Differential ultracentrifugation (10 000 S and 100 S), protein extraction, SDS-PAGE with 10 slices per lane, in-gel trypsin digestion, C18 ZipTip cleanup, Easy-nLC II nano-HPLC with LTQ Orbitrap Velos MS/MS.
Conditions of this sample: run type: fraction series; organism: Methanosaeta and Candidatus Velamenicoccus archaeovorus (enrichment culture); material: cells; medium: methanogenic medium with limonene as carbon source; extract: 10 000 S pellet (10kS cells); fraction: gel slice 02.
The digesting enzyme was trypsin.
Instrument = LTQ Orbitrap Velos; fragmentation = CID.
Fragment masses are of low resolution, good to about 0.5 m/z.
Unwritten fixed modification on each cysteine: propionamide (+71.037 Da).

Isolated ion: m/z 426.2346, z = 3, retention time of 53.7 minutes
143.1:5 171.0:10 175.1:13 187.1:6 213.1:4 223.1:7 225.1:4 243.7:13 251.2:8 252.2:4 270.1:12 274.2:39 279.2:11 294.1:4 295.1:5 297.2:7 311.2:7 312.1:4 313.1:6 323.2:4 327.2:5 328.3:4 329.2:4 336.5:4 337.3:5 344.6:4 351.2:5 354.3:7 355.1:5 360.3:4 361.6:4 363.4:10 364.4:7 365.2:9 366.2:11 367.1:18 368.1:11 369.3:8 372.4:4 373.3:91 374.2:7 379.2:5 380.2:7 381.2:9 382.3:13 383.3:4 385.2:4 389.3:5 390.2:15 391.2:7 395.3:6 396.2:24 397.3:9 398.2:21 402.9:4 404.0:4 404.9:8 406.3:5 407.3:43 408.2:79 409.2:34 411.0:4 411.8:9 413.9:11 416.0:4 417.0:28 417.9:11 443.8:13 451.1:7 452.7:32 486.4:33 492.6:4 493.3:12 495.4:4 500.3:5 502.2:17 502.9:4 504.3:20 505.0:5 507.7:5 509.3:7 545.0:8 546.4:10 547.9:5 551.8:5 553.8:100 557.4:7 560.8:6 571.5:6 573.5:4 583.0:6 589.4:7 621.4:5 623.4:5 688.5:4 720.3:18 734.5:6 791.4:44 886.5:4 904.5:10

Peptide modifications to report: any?
No reportable modification.

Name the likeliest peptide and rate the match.
GIVGDYDALVVR - 0.99

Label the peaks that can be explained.
a2 143.1
b2 171.0
y1 175.1
y4++ 243.7
b3 270.1
y2 274.2
y5++ 279.2
b4 327.2
y3 373.3
y3 isotope 374.2
b8++ 396.2
b9-H2O++ 443.8
b9++ 452.7
y4 486.4
b10-H2O++ 493.3
b10++ 502.2
y9++ 504.3
y10++ 553.8
y5 557.4
b7 720.3
b8 791.4
b9 904.5

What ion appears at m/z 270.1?
Assignment for m/z 270.1: b3, i.e. the first 3 residues (GIV), charge 1+.

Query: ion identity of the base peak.
Peak at m/z 553.8, assigned y10++: the last 10 residues (VGDYDALVVR), charge 2+.

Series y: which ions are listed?
y1, y2, y3, y4, y5, y9 and y10.